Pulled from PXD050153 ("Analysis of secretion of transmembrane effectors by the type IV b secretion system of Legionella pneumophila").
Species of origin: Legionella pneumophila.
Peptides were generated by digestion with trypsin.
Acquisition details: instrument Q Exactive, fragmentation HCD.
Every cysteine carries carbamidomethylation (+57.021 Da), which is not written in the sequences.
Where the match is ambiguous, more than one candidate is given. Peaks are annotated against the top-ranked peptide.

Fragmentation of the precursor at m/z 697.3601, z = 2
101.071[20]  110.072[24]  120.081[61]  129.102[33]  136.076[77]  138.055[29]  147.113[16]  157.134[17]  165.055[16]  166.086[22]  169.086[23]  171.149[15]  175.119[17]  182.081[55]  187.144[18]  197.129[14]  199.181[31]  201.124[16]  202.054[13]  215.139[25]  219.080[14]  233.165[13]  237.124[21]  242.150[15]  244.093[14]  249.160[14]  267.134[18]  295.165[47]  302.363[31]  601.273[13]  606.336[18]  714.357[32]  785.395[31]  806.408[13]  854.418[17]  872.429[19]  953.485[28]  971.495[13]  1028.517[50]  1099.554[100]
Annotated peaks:
- imm(Q), 101.07
- imm(H), 110.07
- imm(Y), 136.08
- y1, 182.08
- a2, 237.12
- int. GAI, 242.15
- y2, 295.17
- b5, 601.27
- b6, 714.36
- b7, 785.40
- b8-H2O, 854.42
- b8, 872.43
- b9-H2O, 953.49
- b9, 971.50
- b10, 1028.52
- b11, 1099.55
Peptide candidates:
1) TYQAHLASVGAIY	high, 99%
Modified residues: none
Calculated mass: 1392.7038 Da
Explained intensity: 53%
Backbone bonds with an ion: 8 of 12
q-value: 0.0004
Measured neutral mass: 1392.706 Da
Peptide ends: one end was not made by the enzyme
Order taken from the database: T1-H5